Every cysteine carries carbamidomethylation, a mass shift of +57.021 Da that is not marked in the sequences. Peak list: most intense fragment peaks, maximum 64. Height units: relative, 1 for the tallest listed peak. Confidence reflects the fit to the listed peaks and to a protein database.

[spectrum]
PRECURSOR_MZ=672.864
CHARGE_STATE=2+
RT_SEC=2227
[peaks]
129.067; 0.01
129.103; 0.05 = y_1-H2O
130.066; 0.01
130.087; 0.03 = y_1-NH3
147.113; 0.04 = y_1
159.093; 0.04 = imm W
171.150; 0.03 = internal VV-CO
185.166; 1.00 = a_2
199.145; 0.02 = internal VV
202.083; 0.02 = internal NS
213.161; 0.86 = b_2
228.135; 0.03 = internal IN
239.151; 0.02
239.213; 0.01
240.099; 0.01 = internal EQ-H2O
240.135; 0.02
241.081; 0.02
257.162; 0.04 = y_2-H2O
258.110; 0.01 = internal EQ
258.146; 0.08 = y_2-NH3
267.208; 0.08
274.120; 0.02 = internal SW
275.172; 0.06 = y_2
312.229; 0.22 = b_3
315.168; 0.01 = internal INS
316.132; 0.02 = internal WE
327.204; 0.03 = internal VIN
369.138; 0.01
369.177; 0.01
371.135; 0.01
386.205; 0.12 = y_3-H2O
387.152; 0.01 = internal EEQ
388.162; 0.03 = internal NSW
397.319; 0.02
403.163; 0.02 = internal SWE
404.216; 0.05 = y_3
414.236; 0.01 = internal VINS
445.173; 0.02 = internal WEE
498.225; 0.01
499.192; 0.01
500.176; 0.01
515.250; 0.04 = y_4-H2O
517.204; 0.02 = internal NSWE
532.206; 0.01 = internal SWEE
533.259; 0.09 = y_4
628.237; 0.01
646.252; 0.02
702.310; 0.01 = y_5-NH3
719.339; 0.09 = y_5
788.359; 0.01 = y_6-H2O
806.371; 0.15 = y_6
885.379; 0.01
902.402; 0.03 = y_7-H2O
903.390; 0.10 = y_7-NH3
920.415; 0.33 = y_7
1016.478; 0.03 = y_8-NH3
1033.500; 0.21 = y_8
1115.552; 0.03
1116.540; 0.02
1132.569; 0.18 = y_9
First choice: LVVINSWEEQK
Confidence: almost certain
Lower-ranked matches: -
Modifications: none
Elemental formula: C61H97N15O19
Theoretical neutral mass: 1343.7085 Da
Intensity explained: 92%
From protein: Asialoglycoprotein receptor 2 (ASGR2, P07307)
Residues: 212-222
Protein's organism: Homo sapiens
Neutral mass: 1343.713 Da
Residues the ladder does not order: L1-V2

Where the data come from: The material is from Homo sapiens. Dissociation method: HCD.